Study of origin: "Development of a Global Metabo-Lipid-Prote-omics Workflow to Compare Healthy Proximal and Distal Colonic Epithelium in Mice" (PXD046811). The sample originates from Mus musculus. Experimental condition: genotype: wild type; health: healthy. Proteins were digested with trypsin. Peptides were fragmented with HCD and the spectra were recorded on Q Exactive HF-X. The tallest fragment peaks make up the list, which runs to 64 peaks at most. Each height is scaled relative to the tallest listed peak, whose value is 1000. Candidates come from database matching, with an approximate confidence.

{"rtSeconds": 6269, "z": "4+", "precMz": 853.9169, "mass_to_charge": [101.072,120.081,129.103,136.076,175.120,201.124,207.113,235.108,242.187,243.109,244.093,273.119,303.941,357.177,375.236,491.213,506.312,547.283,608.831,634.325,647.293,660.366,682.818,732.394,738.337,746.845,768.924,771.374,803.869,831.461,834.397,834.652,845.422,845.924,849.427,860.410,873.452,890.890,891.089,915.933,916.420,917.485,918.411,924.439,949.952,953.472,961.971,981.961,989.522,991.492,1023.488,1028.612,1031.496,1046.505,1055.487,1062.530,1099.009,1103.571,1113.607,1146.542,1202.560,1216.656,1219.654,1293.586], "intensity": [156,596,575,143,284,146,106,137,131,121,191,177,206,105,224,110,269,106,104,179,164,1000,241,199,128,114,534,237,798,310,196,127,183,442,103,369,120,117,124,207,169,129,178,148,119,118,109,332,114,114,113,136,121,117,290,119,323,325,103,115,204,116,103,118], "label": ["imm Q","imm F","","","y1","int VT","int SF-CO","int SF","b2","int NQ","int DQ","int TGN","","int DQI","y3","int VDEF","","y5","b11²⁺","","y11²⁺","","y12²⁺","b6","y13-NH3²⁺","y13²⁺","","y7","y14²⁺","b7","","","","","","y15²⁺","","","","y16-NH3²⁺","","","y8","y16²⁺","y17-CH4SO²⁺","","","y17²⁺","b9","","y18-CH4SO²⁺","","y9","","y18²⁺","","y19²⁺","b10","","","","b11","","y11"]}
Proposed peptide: IKVDEFVTGNLSFDQINQAFDLM(ox)HSGDSIR, high, 99%
Mods: oxidation on M23
Chemical formula: C149H230N40O50S
Precursor error: -0.6 ppm
Matched intensity: 57%
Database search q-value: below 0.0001
Source protein: Alcohol dehydrogenase class-3 (Adh5, P28474)
Organism: Mus musculus
Precursor neutral mass: 3411.638 Da
Order not fixed by the main ion series: I1-K2, V3-F6, T8-G9, F20-D21, H24-S25, G26-D27, S28-I29